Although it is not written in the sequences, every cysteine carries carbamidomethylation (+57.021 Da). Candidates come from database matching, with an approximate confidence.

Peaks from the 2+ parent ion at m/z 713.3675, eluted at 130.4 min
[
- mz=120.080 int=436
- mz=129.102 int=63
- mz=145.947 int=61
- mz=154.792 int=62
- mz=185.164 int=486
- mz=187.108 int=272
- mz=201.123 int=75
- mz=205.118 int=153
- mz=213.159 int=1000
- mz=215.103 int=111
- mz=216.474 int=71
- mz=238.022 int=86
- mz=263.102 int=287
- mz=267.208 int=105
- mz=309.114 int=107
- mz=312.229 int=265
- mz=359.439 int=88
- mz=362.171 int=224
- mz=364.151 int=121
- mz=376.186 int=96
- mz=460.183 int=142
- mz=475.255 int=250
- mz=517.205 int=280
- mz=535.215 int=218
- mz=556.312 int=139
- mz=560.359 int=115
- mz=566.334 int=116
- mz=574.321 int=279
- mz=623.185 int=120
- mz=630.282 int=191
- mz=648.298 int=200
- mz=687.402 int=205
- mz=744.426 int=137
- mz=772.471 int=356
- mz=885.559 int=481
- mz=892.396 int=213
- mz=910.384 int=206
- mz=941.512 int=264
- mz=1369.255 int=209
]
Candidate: VLVFDLGGGTFDVS (prob. 90%)
Calculated mass: 1424.7187 Da | Explained intensity: 57% | Backbone bonds with an ion: 6 of 13 | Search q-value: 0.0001 | Protein match: Chaperone protein DnaK (dnaK, P45554) | Observed mass: 1424.720 Da
Fragment matches:
immonium F	120.080
a2	185.164
y2-H2O	187.108
y2	205.118
b2	213.159
int. DV	215.103
int. FD	263.102
b3	312.229
int. VFD	362.171
int. TFD	364.151
int. FDL	376.186
int. LVFD	475.255
b5-H2O	556.312
b5	574.321
b6	687.402
b7	744.426
b10-H2O	941.512

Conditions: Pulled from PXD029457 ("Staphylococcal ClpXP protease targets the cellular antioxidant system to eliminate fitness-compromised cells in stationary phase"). This one is from Staphylococcus aureus. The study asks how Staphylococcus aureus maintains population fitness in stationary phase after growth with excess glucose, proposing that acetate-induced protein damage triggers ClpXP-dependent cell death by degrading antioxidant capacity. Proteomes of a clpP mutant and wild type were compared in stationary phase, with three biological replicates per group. 100 µg protein reduced (DTT), alkylated (iodoacetamide), trypsin digested, C18 cleaned; 500 ng on 50 cm PepMap C18 nanoLC, 155 min gradient; Orbitrap Fusion Lumos DDA, HCD, MS1 120k, MS2 30k. Cleavage enzyme: trypsin. MS/MS acquired on Orbitrap Fusion Lumos.